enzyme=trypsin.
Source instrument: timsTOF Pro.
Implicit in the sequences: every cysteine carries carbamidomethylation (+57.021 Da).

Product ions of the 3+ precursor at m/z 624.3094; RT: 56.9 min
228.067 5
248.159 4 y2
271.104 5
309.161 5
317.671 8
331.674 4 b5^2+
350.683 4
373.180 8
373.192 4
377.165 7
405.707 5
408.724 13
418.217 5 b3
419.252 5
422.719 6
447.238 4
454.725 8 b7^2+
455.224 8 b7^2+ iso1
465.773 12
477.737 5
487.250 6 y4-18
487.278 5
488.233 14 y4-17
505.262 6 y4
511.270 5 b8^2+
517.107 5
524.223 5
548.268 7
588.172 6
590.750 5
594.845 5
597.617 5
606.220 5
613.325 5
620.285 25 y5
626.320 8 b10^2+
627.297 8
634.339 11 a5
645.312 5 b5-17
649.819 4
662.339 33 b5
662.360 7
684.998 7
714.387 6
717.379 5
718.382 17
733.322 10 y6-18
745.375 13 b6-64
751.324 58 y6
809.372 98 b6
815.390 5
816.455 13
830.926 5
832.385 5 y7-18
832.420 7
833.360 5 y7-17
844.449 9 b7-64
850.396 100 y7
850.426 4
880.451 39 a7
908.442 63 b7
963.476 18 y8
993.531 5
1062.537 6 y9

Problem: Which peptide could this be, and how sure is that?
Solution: FNRPFM(ox)VIVMDQETK
ID confidence: secure, 99%

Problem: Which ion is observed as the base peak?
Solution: The m/z 850.396 peak is y7, meaning the last 7 residues (VMDQETK), charge 1+.

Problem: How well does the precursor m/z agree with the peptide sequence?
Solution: Expected m/z 624.3112; deviation -2.9 ppm.

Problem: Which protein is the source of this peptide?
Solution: Thyroxine-binding globulin (A0A8C7VMW9, Oncorhynchus mykiss), residues 582 to 596; the same sequence is also encoded elsewhere (other genes: 1).